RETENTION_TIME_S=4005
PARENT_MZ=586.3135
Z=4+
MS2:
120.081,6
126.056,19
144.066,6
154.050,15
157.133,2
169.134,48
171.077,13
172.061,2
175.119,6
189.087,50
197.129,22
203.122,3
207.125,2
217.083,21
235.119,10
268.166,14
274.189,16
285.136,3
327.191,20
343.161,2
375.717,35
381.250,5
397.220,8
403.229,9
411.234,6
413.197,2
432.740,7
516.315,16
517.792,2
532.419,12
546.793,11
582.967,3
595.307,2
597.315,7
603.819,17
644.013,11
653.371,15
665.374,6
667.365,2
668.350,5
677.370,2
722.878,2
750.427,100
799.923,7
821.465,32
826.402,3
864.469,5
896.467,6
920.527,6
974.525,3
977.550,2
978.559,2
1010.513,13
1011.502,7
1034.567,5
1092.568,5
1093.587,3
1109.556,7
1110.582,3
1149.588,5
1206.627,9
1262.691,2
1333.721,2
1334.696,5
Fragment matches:
m/z 175.12: y1 +R
m/z 274.19: y2 +V
m/z 403.23: y3 +E
m/z 516.32: y4 +I
m/z 653.37: y5 +H
m/z 327.19: y5²⁺
m/z 750.43: y6 +P
m/z 375.72: y6²⁺
m/z 821.47: y7 +A
m/z 411.23: y7²⁺
m/z 920.53: y8 +V
m/z 1034.57: y9 +N
m/z 517.79: y9²⁺
m/z 1149.59: y10 +D
m/z 1262.69: y11 +L
m/z 1333.72: y12 +A
m/z 667.37: y12²⁺
m/z 799.92: y14²⁺ +HQ
m/z 644.01: y17³⁺ +ALF
m/z 217.08: b2 +SE
m/z 413.20: b4 +PV
m/z 597.32: b6 +AL
m/z 722.88: y13-NH3²⁺
m/z 189.09: a2
m/z 169.13: internal PV-CO
m/z 197.13: internal PV
m/z 207.13: internal PH-CO
m/z 235.12: internal PH
m/z 268.17: internal PVA
m/z 285.14: internal FH
m/z 343.16: internal LDN
m/z 381.25: internal PVAL
m/z 665.37: internal PVALFH
m/z 120.08: imm. F
What it could be:
1. SEPVALFHQALDNVAPHIEVR - 0.99
Error: +3.0 ppm; Bond coverage: 16 of 20; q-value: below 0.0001; Organism: Brucella abortus; Residues whose order the peaks leave open: S1-E2, P3-V4, A5-L6, H8-Q9

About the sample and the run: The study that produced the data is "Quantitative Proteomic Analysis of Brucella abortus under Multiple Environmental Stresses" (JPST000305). Sample species: Brucella abortus. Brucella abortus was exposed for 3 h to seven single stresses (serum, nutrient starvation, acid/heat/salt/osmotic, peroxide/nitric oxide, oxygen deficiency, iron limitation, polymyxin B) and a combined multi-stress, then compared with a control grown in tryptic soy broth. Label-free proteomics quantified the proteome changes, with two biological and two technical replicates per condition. Conditions of this sample: strain: 104-M; material: cells. Peptides were produced with trypsin as the protease. Spectrometer: Q Exactive.